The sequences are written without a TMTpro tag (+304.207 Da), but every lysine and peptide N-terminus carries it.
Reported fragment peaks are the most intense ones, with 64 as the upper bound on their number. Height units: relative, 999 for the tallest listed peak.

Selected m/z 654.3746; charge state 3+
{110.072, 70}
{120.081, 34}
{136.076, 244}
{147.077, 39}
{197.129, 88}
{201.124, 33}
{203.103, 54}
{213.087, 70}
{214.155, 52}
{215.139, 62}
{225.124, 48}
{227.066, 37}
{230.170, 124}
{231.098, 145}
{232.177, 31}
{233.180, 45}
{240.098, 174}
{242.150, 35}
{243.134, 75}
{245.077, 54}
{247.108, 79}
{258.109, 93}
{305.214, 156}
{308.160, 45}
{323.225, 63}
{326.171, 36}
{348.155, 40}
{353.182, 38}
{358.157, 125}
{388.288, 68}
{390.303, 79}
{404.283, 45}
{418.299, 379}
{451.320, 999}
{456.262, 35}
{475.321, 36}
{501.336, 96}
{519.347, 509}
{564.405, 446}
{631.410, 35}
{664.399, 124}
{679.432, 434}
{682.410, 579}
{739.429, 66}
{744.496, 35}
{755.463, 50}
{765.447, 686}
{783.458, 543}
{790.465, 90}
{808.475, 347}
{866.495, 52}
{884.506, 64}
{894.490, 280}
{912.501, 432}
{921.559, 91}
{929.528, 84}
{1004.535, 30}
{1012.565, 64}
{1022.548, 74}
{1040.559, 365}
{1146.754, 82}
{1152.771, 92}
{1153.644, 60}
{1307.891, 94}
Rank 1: LTYTQ[+0.9840]QLEDLK [0.95]
Mods: deamidation on Q5 | Formula: C76[13C]14H147N15[15N]4O28 | Intensity explained: 81% | Bond coverage: 10 of 10 | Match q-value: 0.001 | From protein: Myosin-7 (MYH7, P12883) | Position in protein: 1306-1316 | Residues the ladder does not order: none
Matched peaks: {"136.076": "imm. Y", "203.103": "internal TQ[+0.9840]-CO", "213.087": "internal TQ[+0.9840]-H2O", "214.155": "internal QL-CO", "215.139": "internal LE-CO", "225.124": "internal LE-H2O", "227.066": "internal ED-H2O", "231.098": "internal TQ[+0.9840]", "242.150": "internal QL", "243.134": "internal LE", "245.077": "internal ED", "258.109": "internal Q[+0.9840]Q", "305.214": "whole tag", "390.303": "a1+", "418.299": "b1+", "451.320": "y1+", "501.336": "b2-H2O+", "519.347": "b2+", "564.405": "y2+", "664.399": "b3-H2O+", "679.432": "y3+", "682.410": "b3+", "755.463": "a4+", "765.447": "b4-H2O+", "783.458": "b4+", "790.465": "y4-H2O+", "808.475": "y4+", "884.506": "a5+", "894.490": "b5-H2O+", "912.501": "b5+", "921.559": "y5+", "1012.565": "a6+", "1022.548": "b6-H2O+", "1040.559": "b6+", "1153.644": "b7+"}

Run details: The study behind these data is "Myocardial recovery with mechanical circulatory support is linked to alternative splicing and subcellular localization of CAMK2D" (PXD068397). The origin of the sample is Homo sapiens. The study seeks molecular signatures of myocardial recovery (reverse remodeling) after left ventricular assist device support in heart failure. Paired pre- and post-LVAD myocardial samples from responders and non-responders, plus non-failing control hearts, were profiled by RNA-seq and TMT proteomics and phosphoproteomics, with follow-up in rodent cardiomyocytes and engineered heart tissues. Enzymatic digestion was performed using trypsin. Analysis was carried out on Q Exactive HF-X. Fragments with a clear isotope pattern were recalculated as singly charged ions.